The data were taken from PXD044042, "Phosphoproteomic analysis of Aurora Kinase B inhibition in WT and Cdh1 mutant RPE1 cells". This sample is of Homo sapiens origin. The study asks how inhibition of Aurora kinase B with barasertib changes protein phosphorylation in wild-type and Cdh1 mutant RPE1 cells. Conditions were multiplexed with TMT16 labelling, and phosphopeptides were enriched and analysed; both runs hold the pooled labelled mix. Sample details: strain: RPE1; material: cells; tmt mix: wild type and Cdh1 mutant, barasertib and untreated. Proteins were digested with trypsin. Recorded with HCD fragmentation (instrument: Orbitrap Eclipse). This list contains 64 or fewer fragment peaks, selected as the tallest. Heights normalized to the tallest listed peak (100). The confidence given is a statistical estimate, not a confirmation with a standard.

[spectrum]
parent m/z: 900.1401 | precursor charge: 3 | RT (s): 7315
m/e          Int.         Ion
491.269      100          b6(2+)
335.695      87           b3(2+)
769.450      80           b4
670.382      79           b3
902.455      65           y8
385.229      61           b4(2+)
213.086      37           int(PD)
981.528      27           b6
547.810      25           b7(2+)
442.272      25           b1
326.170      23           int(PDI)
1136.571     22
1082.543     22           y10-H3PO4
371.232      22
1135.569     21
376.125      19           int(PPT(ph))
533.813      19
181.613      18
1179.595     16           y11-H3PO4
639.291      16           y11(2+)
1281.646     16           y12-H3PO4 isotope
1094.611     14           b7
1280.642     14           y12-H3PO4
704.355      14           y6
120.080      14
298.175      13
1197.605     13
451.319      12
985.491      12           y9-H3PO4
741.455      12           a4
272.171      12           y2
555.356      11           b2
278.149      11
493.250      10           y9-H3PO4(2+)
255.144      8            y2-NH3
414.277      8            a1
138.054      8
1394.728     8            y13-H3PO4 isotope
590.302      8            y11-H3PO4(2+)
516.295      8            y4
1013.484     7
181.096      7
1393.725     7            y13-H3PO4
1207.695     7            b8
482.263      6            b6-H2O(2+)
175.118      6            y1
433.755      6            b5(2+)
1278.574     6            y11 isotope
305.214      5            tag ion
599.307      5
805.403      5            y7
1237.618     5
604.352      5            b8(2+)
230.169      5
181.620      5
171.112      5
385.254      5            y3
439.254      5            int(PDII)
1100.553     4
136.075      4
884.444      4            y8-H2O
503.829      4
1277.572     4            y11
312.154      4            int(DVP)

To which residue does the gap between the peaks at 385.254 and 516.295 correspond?
gap=131.041; residue=methionine (M); residue mass=131.040

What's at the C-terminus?
That is arginine (R).

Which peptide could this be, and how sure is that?
(tmtpro)-HLDVPDIIITPPT(ph)PTGMMLPR
How sure: fairly confident, 90%
Next best: (tmtpro)-HLDVPDIIIT(ph)PPTPTGMMLPR [doubtful, 10%]

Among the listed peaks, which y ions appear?
y1, y2, y3, y4, y6, y7, y8 and y11.